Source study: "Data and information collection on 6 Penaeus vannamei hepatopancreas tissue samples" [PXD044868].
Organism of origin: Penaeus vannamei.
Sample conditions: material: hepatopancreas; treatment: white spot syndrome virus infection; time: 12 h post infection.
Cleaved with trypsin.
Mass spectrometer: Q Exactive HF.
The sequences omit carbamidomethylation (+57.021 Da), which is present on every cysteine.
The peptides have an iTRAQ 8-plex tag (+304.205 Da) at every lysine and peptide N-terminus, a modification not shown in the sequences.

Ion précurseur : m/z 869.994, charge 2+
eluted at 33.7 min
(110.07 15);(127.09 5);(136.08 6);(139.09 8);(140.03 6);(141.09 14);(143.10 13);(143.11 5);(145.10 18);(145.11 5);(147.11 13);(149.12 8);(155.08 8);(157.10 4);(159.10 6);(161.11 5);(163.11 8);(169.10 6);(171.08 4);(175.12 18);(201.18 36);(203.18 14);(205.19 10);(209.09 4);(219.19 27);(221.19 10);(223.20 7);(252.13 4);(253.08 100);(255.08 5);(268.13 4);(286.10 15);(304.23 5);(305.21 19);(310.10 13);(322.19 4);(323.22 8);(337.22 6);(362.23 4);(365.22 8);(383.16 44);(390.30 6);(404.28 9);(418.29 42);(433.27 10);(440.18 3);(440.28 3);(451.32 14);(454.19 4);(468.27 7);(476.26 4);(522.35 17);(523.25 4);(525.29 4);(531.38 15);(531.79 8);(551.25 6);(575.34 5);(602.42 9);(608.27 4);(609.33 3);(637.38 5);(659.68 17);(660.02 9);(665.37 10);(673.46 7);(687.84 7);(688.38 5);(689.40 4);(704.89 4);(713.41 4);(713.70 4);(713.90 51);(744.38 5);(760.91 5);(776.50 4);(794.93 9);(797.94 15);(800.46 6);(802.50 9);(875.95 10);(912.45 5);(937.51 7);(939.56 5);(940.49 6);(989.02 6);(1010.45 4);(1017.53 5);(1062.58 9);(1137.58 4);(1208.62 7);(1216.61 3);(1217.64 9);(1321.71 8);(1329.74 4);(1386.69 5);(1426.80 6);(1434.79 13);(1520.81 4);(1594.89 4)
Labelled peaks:
- immonium H, 110.07
- immonium Y, 136.08
- a1, 390.30
- b1, 418.29
- y1, 451.32
- y2, 522.35
- b2, 531.38
- b3, 602.42
- b8++, 609.33
- y3, 637.38
- b4, 673.46
- y4, 800.46
- b5, 802.50
- y5, 937.51
- b6, 939.56
- y7, 1137.58
- y8, 1208.62
- b8, 1217.64
- y9, 1321.71
Top candidate: LIAAEHYDAK
Probability: 99%
Could also be: nothing close
Molecular formula: C65[13C]14H127N19[15N]2O22 | Theoretical neutral mass: 1737.9875 Da | Explained intensity: 19% | Bond coverage: 9 of 9 | Measured neutral mass: 1737.973 Da | Order taken from the database: none